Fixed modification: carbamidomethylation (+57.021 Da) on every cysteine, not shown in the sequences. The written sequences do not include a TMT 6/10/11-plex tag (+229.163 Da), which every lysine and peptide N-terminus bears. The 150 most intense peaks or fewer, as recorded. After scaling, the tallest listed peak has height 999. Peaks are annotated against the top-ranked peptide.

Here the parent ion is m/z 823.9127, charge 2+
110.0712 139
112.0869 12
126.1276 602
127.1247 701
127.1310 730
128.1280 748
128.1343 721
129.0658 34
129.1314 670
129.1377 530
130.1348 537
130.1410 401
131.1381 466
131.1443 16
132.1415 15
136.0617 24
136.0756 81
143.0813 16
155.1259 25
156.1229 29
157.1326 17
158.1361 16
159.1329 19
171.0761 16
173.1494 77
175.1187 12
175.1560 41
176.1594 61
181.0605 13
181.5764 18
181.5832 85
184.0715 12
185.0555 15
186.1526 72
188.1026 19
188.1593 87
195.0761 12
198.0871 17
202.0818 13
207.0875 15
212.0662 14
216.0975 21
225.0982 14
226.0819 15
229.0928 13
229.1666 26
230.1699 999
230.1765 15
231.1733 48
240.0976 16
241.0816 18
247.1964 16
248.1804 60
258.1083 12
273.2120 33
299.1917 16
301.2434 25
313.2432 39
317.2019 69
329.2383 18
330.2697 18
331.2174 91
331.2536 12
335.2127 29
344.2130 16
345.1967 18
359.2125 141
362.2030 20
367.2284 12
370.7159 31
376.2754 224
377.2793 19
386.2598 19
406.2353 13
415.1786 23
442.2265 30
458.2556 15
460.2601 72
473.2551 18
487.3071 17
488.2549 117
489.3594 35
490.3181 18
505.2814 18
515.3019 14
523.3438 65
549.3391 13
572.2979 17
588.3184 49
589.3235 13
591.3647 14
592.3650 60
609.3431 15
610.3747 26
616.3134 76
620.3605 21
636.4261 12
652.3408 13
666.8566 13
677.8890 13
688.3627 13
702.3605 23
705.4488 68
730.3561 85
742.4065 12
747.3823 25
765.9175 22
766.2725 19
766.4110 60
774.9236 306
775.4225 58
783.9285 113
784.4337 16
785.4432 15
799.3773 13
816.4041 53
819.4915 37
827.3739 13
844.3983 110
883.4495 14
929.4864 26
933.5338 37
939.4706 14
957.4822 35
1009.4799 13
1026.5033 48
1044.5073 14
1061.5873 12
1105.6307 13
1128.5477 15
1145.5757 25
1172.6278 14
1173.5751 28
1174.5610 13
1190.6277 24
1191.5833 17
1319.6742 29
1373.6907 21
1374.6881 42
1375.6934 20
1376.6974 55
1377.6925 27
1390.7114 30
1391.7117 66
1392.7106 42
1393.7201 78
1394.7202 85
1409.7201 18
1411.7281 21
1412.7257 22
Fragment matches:
| m/z | ion |
|---|---|
| 376.2754 | y1 +K |
| 523.3438 | y2 +F |
| 359.2125 | b1 +E |
| 488.2549 | b2 +E |
| 616.3134 | b3 +Q |
| 730.3561 | b4 +N |
| 844.3983 | b5 +N |
| 957.4822 | b6 +L |
| 592.3650 | y3-H3PO4 |
| 705.4488 | y4-H3PO4 |
| 819.4915 | y5-H3PO4 |
| 933.5338 | y6-H3PO4 |
| 1061.5873 | y7-H3PO4 |
| 1190.6277 | y8-H3PO4 |
| 827.3739 | b5-NH3 |
| 939.4706 | b6-H2O |
| 1026.5033 | b7-H3PO4 |
| 1173.5751 | b8-H3PO4 |
| 331.2174 | a1 |
| 460.2601 | a2 |
| 588.3184 | a3 |
| 702.3605 | a4 |
| 816.4041 | a5 |
| 929.4864 | a6 |
| 774.9236 | precursor-H3PO4 2+ |
| 230.1699 | tag ion |
| 126.1276 | reporter |
| 127.1247 | reporter |
| 127.1310 | reporter |
| 128.1280 | reporter |
| 128.1343 | reporter |
| 129.1314 | reporter |
| 129.1377 | reporter |
| 130.1348 | reporter |
| 130.1410 | reporter |
| 131.1381 | reporter |
| 131.1443 | reporter |
| 132.1415 | reporter 13C |
| 231.1733 | tag ion 13C |
| 377.2793 | y1 13C |
| 589.3235 | a3 13C |
| 775.4225 | precursor-H3PO4 2+ 13C |
Proposed peptide: EEQNNLS(ph)FK
Match confidence: very high, 99%
Elemental formula: C63[13C]8H114N15[15N]2O25P | Monoisotopic mass: 1645.8118 Da | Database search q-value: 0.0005 | Protein match: WD repeat-containing protein, putative (PF3D7_0321800, O97292) | Residues: 1486-1494 | Taxon: Plasmodium falciparum | Precursor neutral mass: 1645.811 Da

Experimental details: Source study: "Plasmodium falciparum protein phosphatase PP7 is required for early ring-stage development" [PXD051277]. Species sampled: Plasmodium falciparum 3D7. Sample details: strain: 3D7 DiCre PP7-HA:loxP; material: schizonts (saponin-lysed parasite pellet); medium: RPMI 1640 with Albumax II in human erythrocytes; extract: SMOAC phosphopeptide enrichment, basic reversed-phase fractionation; tmt channels: vehicle (DMSO) vs rapamycin-induced PP7 disruption, 5 each; fraction: fraction 4. enzyme=trypsin. The instrument in this experiment was Orbitrap Eclipse; ions were fragmented by HCD.